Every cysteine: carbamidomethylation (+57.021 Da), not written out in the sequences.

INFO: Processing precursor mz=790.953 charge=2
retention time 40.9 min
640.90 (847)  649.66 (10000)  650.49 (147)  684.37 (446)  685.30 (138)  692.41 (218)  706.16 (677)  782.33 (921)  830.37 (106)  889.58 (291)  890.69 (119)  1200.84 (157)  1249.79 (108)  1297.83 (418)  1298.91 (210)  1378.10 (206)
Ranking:
#1 GLLPPTITSQQLQGK	0.90
Formula: C70H121N19O22
Theoretical neutral mass: 1579.8934 Da
Share of listed intensity explained: 92%
Bond coverage: 5 of 14
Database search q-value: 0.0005
Measured neutral mass: 1579.891 Da
Assigned peaks:
- 649.66: y12^2
- 684.37: y6-NH3
- 685.30: y6-NH3 isotope
- 692.41: b7
- 706.16: y13^2
- 782.33: precursor-H2O^2
- 889.58: y8
- 890.69: y8 isotope
- 1249.79: b12
- 1297.83: y12
- 1298.91: y12 isotope
- 1378.10: b13

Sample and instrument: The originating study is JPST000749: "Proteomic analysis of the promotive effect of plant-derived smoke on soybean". Sample details: organism: Glycine max (soybean). Proteolysis was carried out with trypsin. The instrument was LTQ Orbitrap. Expect fragment mass errors of up to 0.5 m/z.